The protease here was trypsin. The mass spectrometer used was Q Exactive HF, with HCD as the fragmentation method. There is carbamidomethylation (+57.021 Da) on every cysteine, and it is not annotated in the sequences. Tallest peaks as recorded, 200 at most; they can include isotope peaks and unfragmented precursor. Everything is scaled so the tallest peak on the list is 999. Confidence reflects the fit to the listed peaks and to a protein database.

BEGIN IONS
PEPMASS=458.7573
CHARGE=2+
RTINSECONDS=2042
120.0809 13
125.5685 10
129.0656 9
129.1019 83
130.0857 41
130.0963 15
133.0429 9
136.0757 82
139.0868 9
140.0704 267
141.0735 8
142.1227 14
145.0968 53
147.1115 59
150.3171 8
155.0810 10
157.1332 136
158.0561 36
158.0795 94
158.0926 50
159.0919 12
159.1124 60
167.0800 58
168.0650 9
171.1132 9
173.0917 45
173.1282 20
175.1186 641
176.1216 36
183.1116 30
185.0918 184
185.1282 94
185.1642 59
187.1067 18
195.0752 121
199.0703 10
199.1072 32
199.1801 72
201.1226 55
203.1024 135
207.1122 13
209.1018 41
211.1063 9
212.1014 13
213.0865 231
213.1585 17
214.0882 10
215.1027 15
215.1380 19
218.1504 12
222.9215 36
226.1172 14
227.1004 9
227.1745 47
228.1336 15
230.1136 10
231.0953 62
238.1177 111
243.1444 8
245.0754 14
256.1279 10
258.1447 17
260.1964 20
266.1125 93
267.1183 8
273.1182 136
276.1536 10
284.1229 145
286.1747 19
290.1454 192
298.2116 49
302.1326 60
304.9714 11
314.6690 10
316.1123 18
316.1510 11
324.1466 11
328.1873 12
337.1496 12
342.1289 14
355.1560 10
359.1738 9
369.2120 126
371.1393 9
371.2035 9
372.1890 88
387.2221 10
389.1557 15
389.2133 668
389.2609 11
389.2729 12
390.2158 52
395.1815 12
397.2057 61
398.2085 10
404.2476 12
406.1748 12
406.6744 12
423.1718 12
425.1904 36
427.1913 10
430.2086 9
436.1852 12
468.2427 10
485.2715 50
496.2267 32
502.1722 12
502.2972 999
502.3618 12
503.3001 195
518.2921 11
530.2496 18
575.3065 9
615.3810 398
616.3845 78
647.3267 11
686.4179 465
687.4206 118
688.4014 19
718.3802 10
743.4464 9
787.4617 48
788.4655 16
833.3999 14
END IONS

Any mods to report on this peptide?
No, nothing to report.

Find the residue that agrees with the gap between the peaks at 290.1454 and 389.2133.
Gap of 99.0679 observed, consistent with residue mass 99.0684 for valine (V).

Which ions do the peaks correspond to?
175.1186 -> y1+ +R, 290.1454 -> y2+ +D, 389.2133 -> y3+ +V, 502.2972 -> y4+ +L, 615.3810 -> y5+ +L, 686.4179 -> y6+ +A, 787.4617 -> y7+ +T, 231.0953 -> b2+ +ET, 302.1326 -> b3+ +A, 158.0926 -> y1-NH3+, 273.1182 -> y2-NH3+, 371.2035 -> y3-H2O+, 372.1890 -> y3-NH3+, 485.2715 -> y4-NH3+, 213.0865 -> b2-H2O+, 284.1229 -> b3-H2O+, 397.2057 -> b4-H2O+, 203.1024 -> a2+, 145.0968 -> int(TA-CO), 155.0810 -> int(TA-H2O), 157.1332 -> int(AL-CO), 173.0917 -> int(TA), 185.1282 -> int(AL), 185.1642 -> int(LV-CO), 187.1067 -> int(VD-CO), 199.1801 -> int(LL-CO), 213.1585 -> int(LV), 215.1027 -> int(VD), 227.1745 -> int(LL), 286.1747 -> int(TAL), 298.2116 -> int(ALL), 328.1873 -> int(LVD), 176.1216 -> y1+ M+1, 214.0882 -> b2-H2O+ M+1, 390.2158 -> y3+ M+1, 398.2085 -> b4-H2O+ M+1, 503.3001 -> y4+ M+1, 616.3845 -> y5+ M+1, 687.4206 -> y6+ M+1, 788.4655 -> y7+ M+1

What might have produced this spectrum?
1. ETALLVDR (confidence 99%)

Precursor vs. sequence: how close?
Theoretical m/z 458.7585; mass error -2.7 ppm.

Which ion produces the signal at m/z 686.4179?
The annotation at m/z 686.4179 is y6+, which stands for the last 6 residues (ALLVDR), charge 1+.

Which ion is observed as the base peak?
The signal at m/z 502.2972 is annotated y4+: the last 4 residues (LVDR), charge 1+.

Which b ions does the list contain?
b2 and b3.